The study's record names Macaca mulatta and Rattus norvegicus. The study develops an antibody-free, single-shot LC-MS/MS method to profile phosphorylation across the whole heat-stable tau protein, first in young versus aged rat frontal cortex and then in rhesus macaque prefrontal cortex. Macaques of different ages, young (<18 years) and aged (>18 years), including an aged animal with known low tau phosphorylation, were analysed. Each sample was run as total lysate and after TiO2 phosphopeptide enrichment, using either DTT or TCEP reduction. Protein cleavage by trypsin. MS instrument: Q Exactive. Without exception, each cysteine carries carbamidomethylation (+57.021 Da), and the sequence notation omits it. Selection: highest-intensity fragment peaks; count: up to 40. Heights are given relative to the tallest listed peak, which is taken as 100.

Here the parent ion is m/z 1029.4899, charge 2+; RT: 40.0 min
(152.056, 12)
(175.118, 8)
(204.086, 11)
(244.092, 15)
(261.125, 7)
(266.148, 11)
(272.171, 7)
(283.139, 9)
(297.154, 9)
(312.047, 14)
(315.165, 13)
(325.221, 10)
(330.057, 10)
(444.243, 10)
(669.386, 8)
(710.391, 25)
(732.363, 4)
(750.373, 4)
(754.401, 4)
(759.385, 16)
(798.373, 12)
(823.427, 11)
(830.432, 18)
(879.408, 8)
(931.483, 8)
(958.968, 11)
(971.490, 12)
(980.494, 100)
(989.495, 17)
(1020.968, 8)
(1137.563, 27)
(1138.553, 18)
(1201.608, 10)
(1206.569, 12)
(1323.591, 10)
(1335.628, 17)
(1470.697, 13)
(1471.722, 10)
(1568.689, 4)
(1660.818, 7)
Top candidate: AASAPVKES(+79.97)PNKGAYSGTSR, 90%
Modified residues: phosphorylation on S9 | Chemical formula: C83H137N26O33P | Calculated monoisotopic mass: 2056.9579 Da | Explained intensity: 46% | Bond coverage: 5 of 19 | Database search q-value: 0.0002 | Stretches of unproven order: A1-A4, P5-E8, P10-K12, G13-S19
Matched peaks: 175.12 = y1+, 283.14 = b4-H2O+, 325.22 = int(PVK), 732.36 = y14-H3PO4++, 754.40 = b8+, 798.37 = y8+, 823.43 = b9-H3PO4+, 830.43 = y16-H3PO4++, 879.41 = y16++, 980.49 = precursor-H3PO4++, 1020.97 = precursor-NH3++, 1137.56 = y11+, 1206.57 = y12-H3PO4+, 1335.63 = y13-H3PO4+